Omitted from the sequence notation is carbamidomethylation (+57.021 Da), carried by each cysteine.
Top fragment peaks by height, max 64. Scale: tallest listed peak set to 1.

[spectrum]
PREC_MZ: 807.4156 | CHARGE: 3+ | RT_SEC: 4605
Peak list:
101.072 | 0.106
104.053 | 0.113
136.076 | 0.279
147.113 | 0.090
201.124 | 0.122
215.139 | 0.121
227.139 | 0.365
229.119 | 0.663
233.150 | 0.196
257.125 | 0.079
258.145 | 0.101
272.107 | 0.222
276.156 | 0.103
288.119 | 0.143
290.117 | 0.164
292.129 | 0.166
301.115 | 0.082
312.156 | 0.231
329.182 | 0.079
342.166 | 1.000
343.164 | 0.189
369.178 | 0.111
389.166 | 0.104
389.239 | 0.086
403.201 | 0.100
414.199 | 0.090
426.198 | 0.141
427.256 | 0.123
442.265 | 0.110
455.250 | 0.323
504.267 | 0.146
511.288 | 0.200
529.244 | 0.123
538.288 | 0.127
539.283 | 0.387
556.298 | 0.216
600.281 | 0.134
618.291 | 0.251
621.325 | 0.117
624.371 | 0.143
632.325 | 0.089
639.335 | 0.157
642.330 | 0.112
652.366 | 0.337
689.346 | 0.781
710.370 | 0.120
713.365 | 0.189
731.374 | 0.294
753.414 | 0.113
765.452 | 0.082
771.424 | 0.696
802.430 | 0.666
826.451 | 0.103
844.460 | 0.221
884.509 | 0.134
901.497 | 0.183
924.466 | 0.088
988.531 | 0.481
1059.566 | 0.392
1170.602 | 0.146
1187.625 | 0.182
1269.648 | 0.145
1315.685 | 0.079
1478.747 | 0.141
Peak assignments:
147.113 y1+ +K
276.156 y2+ +E
389.239 y3+ +I
504.267 y4+ +D
632.325 y5+ +Q
689.346 y6+ +G
802.430 y7+ +I
901.497 y8+ +V
988.531 y9+ +S
1059.566 y10+ +A
1187.625 y11+ +Q
1315.685 y12+ +Q
1478.747 y13+ +Y
227.139 b2+ +[+42.0106]-AL
342.166 b3+ +D
455.250 b4+ +L
556.298 b5+ +T
258.145 y2-H2O+
1170.602 y11-NH3+
538.288 b5-H2O+
639.335 b6-H2O+
710.370 b7-H2O+
924.466 b9-H2O+
427.256 a4+
201.124 int. LD-CO
215.139 int. LT
229.119 int. LD
257.125 int. QQ
288.119 int. TAD
292.129 int. YQ
301.115 int. GQD
389.166 int. TTAD
414.199 int. IGQD
101.072 Q immonium
136.076 Y immonium
Leading candidate: [+42.0106]-ALDLTTADVYQQASVIGQDIEK [99%]
PTMs: acetylation on the N-terminus | Formula: C105H170N26O39 | Theoretical neutral mass: 2419.2119 Da | Intensity explained: 60% | Backbone bonds with an ion: 17 of 21 | Protein match: RILP-like protein 1 (LOC116290751, A0A6P8HM50) | Precursor neutral mass: 2419.225 Da

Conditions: The material is from Actinia fragacea. Recorded for this sample: extract: SDT buffer protein extract, trypsin digest. Enzyme used for proteolysis: trypsin. Instrument: Q Exactive HF, HCD.